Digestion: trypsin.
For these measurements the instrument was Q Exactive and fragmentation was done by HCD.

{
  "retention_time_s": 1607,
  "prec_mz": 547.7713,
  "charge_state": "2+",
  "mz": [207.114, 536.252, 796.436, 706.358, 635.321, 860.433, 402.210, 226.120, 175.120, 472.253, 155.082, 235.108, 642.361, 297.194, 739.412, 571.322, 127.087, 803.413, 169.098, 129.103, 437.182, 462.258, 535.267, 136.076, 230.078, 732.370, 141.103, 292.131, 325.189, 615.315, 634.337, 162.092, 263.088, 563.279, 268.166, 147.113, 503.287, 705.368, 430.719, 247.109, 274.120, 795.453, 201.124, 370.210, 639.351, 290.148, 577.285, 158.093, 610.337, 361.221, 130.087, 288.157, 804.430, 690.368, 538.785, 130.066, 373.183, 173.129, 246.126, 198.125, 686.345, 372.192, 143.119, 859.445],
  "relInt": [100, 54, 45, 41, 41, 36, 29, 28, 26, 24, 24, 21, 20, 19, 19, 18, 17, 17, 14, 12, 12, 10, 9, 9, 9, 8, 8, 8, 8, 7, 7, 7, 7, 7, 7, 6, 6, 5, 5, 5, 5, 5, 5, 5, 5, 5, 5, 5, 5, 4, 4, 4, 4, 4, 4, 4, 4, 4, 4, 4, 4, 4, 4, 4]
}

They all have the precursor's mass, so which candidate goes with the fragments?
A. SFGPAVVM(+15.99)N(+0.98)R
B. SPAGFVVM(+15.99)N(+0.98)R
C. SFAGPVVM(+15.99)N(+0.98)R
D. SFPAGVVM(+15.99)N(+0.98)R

A
b and y ion matches: 12 for A, 5 for B, 9 for C and 8 for D.

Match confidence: confident
Peaks accounted for: 207.114 = a2+, 536.252 = y4+, 796.436 = y8-CH4SO+, 706.358 = y6+, 635.321 = y5+, 860.433 = y8+, 402.210 = y7++, 226.120 = int GPA, 175.120 = y1+, 472.253 = y4-CH4SO+, 155.082 = int GP, 235.108 = b2+, 642.361 = y6-CH4SO+, 739.412 = y7-CH4SO+, 571.322 = y5-CH4SO+, 127.087 = int GP-CO, 803.413 = y7+, 169.098 = int PA, 437.182 = y3+, 141.103 = int PA-CO, 292.131 = b3+, 325.189 = int GPAV, 268.166 = int PAV, 430.719 = y8++, 274.120 = b3-H2O+, 370.210 = y7-CH4SO++, 290.148 = y2+, 158.093 = y1-NH3+, 373.183 = y3-CH4SO+